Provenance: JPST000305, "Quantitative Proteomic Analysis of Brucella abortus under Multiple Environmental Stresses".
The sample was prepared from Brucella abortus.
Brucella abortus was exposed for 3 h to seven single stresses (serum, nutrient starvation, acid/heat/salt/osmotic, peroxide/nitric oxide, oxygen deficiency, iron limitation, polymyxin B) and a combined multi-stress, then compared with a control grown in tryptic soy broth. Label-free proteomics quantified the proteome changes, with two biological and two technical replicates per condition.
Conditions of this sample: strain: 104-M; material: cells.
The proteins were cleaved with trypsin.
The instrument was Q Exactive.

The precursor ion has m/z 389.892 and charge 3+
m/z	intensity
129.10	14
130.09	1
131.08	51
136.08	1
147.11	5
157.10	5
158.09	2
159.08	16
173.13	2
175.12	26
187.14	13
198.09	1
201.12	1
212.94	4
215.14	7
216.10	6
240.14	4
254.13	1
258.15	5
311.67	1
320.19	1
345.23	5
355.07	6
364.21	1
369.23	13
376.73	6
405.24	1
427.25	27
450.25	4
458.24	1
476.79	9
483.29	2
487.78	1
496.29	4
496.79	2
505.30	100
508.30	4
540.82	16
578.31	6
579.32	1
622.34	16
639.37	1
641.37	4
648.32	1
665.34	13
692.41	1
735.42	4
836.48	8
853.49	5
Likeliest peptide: SAGVTINRPPR (prob. 99%)
Intensity explained: 84% | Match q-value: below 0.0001 | Source protein: Aldoketomutase (gloA, Q57CM6) | Protein positions: 97-107 | Measured neutral mass: 1166.654 Da | Order not shown by the fragments: N7-R8
Peak identities: 129.10 is internal GV-CO; 131.08 is a2; 157.10 is internal GV; 158.09 is y1-NH3; 159.08 is b2; 173.13 is internal VT-CO; 175.12 is y1; 187.14 is internal TI-CO; 198.09 is b3-H2O; 201.12 is internal VT; 215.14 is internal TI; 216.10 is b3; 240.14 is internal GVT-H2O; 258.15 is internal GVT; 311.67 is y5-NH3 2+; 320.19 is y5 2+; 369.23 is y3; 376.73 is y6 2+; 427.25 is y7 2+; 476.79 is y8 2+; 496.29 is y9-H2O 2+; 496.79 is y9-NH3 2+; 505.30 is y9 2+; 508.30 is y4-NH3; 540.82 is y10 2+; 622.34 is y5-NH3; 639.37 is y5; 735.42 is y6-NH3; 836.48 is y7-NH3